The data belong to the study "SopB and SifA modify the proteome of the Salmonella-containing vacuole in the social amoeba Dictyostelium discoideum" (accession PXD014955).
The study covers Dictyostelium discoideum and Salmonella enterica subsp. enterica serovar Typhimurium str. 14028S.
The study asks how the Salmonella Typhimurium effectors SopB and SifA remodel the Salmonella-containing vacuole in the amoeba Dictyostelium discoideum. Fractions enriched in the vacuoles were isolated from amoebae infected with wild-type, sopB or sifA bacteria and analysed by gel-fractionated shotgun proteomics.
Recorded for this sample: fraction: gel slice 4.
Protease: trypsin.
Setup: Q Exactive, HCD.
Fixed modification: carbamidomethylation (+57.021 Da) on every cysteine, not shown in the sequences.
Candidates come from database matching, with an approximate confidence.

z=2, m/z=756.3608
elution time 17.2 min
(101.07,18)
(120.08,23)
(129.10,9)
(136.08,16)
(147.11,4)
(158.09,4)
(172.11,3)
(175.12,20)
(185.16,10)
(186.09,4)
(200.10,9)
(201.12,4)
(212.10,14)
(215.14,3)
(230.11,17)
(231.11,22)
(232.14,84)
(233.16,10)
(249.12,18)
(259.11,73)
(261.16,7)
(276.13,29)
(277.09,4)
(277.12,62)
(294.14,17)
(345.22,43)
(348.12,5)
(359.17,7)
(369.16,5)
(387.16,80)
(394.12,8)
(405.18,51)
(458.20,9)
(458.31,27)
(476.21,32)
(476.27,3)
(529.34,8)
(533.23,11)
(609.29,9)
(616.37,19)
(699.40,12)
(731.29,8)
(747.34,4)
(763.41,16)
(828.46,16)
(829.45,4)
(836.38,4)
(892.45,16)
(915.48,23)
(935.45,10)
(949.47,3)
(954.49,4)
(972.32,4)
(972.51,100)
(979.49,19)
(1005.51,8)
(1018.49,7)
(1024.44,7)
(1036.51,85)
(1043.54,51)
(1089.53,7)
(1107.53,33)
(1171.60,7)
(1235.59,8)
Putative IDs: {"[+27.9949]-FTQAGSEM[+15.9949]SALLGR": 0.80, "FT[+27.9949]QAGSEM[+15.9949]SALLGR": 0.10}
Protein: ATP synthase F(1) complex catalytic subunit beta, mitochondrial (atp5f1b, Q55CS9); Protein positions: 361-374
Fragment ions for the leading candidate: 972.51 y10-CH4SO, 1036.51 y10, 232.14 y2, 387.16 b3-H2O, 259.11 b2-H2O, 277.12 b2, 405.18 b3, 1043.54 y11-CH4SO, 345.22 y3, 1107.53 y11, 476.21 b4, 458.31 y4, 915.48 y9-CH4SO, 120.08 imm(F), 175.12 y1, 616.37 y6, 979.49 y9, 101.07 imm(Q), 249.12 a2, 230.11 internal TQ, 828.46 y8-CH4SO, 763.41 y7, 892.45 y8, 212.10 internal TQ-H2O, 533.23 b5, 458.20 b4-H2O, 609.29 y12-H2O 2+, 200.10 internal QA, 1235.59 y12, 529.34 y5, 731.29 b7-H2O, 1171.60 y12-CH4SO, 1018.49 y10-H2O, 1089.53 y11-H2O, 158.09 y1-NH3, 747.34 parent-H2O 2+, 172.11 internal QA-CO